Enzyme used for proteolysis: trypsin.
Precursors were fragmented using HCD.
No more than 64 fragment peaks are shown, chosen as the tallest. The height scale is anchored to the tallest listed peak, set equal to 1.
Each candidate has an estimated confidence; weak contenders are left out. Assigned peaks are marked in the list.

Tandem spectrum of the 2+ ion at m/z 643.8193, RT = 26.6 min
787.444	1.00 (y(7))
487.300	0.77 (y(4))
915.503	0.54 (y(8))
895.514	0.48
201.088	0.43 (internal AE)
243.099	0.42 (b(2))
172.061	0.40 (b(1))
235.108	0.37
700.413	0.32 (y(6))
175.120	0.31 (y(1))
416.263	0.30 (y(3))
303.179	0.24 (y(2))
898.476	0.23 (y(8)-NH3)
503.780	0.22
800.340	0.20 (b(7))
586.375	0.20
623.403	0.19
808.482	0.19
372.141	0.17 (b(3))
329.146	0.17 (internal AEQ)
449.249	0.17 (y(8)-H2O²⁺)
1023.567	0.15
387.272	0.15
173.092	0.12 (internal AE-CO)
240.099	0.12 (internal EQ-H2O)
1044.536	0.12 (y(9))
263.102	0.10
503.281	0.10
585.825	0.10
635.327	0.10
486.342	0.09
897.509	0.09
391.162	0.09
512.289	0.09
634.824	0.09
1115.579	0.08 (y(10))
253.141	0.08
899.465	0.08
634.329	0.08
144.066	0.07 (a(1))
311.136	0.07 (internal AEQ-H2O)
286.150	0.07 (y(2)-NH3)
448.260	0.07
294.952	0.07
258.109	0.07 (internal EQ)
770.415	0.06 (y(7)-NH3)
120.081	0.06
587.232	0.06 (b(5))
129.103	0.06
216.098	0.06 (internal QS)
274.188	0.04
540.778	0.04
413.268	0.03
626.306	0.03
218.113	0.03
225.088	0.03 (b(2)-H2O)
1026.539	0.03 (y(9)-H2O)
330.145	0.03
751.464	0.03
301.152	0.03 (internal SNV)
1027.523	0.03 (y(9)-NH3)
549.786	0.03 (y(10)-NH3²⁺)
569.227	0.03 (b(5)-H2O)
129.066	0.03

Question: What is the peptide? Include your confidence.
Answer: [Acetyl]-EAEQSNVALQR (99%)

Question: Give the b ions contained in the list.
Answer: b1, b2, b3, b5 and b7.

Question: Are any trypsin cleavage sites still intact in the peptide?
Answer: None.

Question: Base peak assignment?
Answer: Ion: y(7). m/z: 787.444. Corresponds to the last 7 residues (SNVALQR), charge 1+.